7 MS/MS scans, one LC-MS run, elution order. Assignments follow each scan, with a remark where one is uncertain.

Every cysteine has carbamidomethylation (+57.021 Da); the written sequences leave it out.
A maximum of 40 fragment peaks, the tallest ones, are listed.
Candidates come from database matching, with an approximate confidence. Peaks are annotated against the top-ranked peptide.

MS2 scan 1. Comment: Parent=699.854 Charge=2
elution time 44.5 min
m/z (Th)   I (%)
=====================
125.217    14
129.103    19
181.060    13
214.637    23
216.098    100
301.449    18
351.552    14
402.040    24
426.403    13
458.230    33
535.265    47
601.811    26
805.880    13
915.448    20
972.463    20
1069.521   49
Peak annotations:
915.448,y9
458.230,y9(2+)
972.463,y10
1069.521,y11
535.265,y11(2+)
216.098,b2
129.103,y1-H2O
Matches:
1. SQLPGPGEQQSAAK with an M+1 precursor - 0.90
Observed mass: 1397.693 Da (M+1 peak); Order not fixed by the main ion series: S1-Q2, P6-K14

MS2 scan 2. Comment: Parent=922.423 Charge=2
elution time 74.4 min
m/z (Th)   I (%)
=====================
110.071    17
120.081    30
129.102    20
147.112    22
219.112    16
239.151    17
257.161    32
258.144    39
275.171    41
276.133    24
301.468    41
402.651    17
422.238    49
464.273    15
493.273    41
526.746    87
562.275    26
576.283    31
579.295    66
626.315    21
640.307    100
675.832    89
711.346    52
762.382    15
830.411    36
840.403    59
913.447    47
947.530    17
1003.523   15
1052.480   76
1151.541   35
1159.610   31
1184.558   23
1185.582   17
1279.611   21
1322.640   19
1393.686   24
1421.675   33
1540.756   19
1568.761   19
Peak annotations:
147.112,y1
830.411,y8
1184.558,y11
1540.756,y14
129.102,y1-H2O
Matches:
1. AACLENPQEPAGAWSNK with an M+1 precursor - 0.65
Observed mass: 1842.831 Da (M+1 peak)

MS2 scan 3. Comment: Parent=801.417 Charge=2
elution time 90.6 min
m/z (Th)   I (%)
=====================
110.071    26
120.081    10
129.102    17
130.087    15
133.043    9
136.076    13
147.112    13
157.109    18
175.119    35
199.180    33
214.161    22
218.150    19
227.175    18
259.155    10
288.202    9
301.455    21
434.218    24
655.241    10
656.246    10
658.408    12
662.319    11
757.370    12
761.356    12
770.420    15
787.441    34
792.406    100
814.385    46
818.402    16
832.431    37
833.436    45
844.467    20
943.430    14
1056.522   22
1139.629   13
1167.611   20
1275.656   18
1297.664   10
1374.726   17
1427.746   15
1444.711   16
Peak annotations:
175.119,y1
434.218,y4
757.370,y7
814.385,y8
943.430,y9
1056.522,y10
1297.664,y12
1444.711,y13
658.408,b5
787.441,b6
844.467,b7
1167.611,b10
157.109,y1-H2O
770.420,b6-NH3
792.406,p-NH3(2+)
199.180,int LL-CO
227.175,int LL
120.081,F immonium
Matches:
1. RFQLLEGPPEAMGR with an M+1 precursor - 0.99
Observed mass: 1600.819 Da (M+1 peak); Order not fixed by the main ion series: Q3-L4, P8-E10, A11-G13

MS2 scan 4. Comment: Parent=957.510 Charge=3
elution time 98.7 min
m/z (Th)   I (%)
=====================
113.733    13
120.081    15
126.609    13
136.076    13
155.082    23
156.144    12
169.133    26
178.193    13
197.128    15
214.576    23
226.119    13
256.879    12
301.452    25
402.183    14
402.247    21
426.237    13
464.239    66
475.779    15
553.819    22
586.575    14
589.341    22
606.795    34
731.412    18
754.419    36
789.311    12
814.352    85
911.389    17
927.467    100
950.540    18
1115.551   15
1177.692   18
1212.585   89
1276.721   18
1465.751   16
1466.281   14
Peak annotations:
927.467,y8
464.239,y8(2+)
1115.551,y10
1212.585,y11
606.795,y11(2+)
1465.751,y14
754.419,b9
426.237,b10(2+)
950.540,b11
475.779,b11(2+)
553.819,b13(2+)
1177.692,b14
589.341,b14(2+)
1276.721,b15
731.412,b17(2+)
155.082,int GP
169.133,int PV-CO
197.128,int PV
Matches:
1. KAVQGGAAAPVVGAVQGPVPGMPPMTQTPR with an M+1 precursor - 0.90
Source protein: U1 small nuclear ribonucleoprotein A (SNRPA, Q06AA4); Organism: Sus scrofa; Observed mass: 2869.508 Da (M+1 peak); Order not fixed by the main ion series: K1-A9, V12-G13, P18-V19, G21-M22, P23-R30

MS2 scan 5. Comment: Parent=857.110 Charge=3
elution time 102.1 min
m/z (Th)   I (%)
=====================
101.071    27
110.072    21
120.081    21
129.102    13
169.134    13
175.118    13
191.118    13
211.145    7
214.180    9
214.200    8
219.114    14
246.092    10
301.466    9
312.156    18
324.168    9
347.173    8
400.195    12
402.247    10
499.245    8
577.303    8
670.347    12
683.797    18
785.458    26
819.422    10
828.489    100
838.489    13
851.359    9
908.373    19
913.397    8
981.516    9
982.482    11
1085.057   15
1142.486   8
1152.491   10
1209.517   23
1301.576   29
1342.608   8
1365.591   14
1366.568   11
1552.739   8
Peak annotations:
175.118,y1
819.422,y7
1085.057,y20(2+)
400.195,b3
499.245,b8(2+)
101.071,Q immonium
120.081,F immonium
Matches:
1. RQDTRPQDAAGPELTLPASIEFR with an M+1 precursor - 0.60
Observed mass: 2568.308 Da (M+1 peak)

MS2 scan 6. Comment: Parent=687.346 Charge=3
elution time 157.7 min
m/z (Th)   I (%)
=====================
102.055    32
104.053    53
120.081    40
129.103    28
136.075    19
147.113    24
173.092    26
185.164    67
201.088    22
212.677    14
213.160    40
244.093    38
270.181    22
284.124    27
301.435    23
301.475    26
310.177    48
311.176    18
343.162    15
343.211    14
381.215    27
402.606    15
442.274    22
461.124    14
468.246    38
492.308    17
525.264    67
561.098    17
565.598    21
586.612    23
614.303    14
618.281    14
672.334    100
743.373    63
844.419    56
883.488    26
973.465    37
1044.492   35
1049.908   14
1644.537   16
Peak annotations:
147.113,y1
310.177,y2
381.215,y3
468.246,y4
525.264,y5
672.334,y6
743.373,y7
844.419,y8
973.465,y9
1044.492,y10
213.160,b2
270.181,b3
883.488,b9
129.103,y1-H2O
185.164,a2
173.092,int TA
201.088,int AE
244.093,int DQ
343.162,int DQV
102.055,E immonium
104.053,M immonium
120.081,F immonium
136.075,Y immonium
Matches:
1. IVGLDQVTGMAETAFGSAYK with an M+2 precursor - 0.99
Observed mass: 2059.016 Da (M+2 peak); Order not fixed by the main ion series: I1-V2, L4-G9

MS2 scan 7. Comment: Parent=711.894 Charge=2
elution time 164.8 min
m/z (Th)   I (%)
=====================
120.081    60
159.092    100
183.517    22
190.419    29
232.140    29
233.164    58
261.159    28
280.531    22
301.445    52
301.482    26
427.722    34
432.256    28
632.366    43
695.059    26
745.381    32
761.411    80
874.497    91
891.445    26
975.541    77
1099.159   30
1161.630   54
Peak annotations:
232.140,y2
432.256,y4
632.366,y6
761.411,y7
874.497,y8
975.541,y9
1161.630,y10
261.159,b2
233.164,a2
120.081,F immonium
159.092,W immonium
Matches:
1. LFWTLESLVTGR with an M+1 precursor - 0.99
Observed mass: 1421.773 Da (M+1 peak); Order not fixed by the main ion series: L1-F2, S7-L8, V9-T10, G11-R12

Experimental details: The sample originates from Sus scrofa domesticus. Peptides were generated by digestion with trypsin. MS2 spectra: HCD, acquired on Q Exactive HF.